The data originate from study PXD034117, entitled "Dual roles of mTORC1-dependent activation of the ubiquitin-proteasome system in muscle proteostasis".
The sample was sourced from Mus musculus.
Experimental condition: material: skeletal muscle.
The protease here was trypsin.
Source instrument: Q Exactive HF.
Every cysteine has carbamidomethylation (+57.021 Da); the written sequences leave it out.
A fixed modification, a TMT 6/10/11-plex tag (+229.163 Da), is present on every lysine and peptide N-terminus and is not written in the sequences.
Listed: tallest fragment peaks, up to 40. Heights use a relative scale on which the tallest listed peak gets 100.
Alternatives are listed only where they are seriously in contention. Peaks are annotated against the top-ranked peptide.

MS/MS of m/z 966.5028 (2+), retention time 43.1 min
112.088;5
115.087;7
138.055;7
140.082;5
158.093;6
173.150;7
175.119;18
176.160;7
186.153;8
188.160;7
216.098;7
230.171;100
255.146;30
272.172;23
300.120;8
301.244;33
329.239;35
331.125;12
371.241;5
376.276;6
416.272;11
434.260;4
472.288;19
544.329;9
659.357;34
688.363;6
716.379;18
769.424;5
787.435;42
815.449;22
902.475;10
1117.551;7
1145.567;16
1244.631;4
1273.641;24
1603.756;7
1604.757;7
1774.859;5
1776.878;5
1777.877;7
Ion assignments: 175.119 is y1 +R, 272.172 is y2 +P, 371.241 is y3 +V, 472.288 is y4 +T, 688.363 is y6 +SE, 787.435 is y7 +V, 1117.551 is y10 +SQD, 1273.641 is y12 +GV, 1603.756 is y15 +SQD, 329.239 is b1 +V, 416.272 is b2 +S, 544.329 is b3 +Q, 659.357 is b4 +D, 716.379 is b5 +G, 815.449 is b6 +V, 902.475 is b7 +S, 1145.567 is b9 +QD, 1244.631 is b10 +V, 158.093 is y1-NH3, 255.146 is y2-NH3, 769.424 is y7-H2O, 301.244 is a1, 216.098 is SQ internal, 331.125 is SQD internal, 112.088 is imm. R-NH3, 230.171 is whole tag, 1604.757 is y15 13C
Interpretation: VSQDGVSQDVSETVPR
Est. probability: 0.99
Modifications: only the fixed ones; Precursor error: +5.8 ppm; Intensity explained: 86%; Bond coverage: 13 of 15; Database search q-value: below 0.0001; Stretches of unproven order: Q8-D9, S11-E12